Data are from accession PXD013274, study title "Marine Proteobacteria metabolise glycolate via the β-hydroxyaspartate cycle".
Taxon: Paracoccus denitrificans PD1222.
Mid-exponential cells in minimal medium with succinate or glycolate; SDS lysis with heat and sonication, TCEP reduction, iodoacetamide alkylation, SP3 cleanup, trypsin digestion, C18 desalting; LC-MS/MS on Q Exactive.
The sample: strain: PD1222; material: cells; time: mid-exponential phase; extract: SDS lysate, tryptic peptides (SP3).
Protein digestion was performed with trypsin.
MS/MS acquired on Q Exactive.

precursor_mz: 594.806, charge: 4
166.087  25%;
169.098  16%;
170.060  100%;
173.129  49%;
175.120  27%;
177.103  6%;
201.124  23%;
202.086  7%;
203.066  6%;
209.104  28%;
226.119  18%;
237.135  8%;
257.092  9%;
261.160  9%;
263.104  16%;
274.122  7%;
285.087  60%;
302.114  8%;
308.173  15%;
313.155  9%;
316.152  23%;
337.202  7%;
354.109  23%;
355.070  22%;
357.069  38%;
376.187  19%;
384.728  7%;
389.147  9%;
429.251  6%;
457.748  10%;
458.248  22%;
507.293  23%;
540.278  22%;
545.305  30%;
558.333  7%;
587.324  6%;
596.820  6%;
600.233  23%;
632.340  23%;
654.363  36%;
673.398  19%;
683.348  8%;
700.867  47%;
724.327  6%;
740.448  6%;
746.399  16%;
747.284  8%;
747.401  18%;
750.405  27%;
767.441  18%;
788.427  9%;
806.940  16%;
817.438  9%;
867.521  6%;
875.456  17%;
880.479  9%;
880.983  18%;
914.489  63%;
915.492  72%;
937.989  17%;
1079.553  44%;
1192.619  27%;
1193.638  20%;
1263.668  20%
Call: WDSLDFIVHAIGFSDKEQLR
Probability correct: 0.99
Also possible: none
Formula: C109H162N28O32; Theoretical neutral mass: 2375.1910 Da; Matched intensity: 36%; Cleavages seen: 15 of 19; Protein: Enoyl-[acyl-carrier-protein] reductase [NADH] (Pden_0857, A1B0C5); Protein positions: 88-107; Taxon: Paracoccus denitrificans; Observed mass: 2375.195 Da
Ion assignments:
166.087  25% [unknown];
169.098  16% [unknown];
170.060  100% [unknown];
173.129  49% [unknown];
175.120  27% [y1];
177.103  6% [unknown];
201.124  23% [unknown];
202.086  7% [unknown];
203.066  6% [unknown];
209.104  28% [unknown];
226.119  18% [unknown];
237.135  8% [unknown];
257.092  9% [unknown];
261.160  9% [unknown];
263.104  16% [unknown];
274.122  7% [a2];
285.087  60% [unknown];
302.114  8% [b2];
308.173  15% [int. VHA];
313.155  9% [unknown];
316.152  23% [int. DSL];
337.202  7% [y5²⁺];
354.109  23% [unknown];
355.070  22% [unknown];
357.069  38% [unknown];
376.187  19% [int. LDF];
384.728  7% [unknown];
389.147  9% [b3];
429.251  6% [unknown];
457.748  10% [unknown];
458.248  22% [unknown];
507.293  23% [unknown];
540.278  22% [y9²⁺];
545.305  30% [y4];
558.333  7% [unknown];
587.324  6% [y15³⁺];
596.820  6% [y10²⁺];
600.233  23% [unknown];
632.340  23% [y11²⁺];
654.363  36% [unknown];
673.398  19% [y5];
683.348  8% [unknown];
700.867  47% [y12²⁺];
724.327  6% [unknown];
740.448  6% [unknown];
746.399  16% [unknown];
747.284  8% [unknown];
747.401  18% [unknown];
750.405  27% [y13²⁺];
767.441  18% [unknown];
788.427  9% [y6];
806.940  16% [y14²⁺];
817.438  9% [unknown];
867.521  6% [unknown];
875.456  17% [y7];
880.479  9% [y15²⁺];
880.983  18% [y15²⁺ isotope];
914.489  63% [unknown];
915.492  72% [unknown];
937.989  17% [y16²⁺];
1079.553  44% [y9];
1192.619  27% [y10];
1193.638  20% [unknown];
1263.668  20% [y11]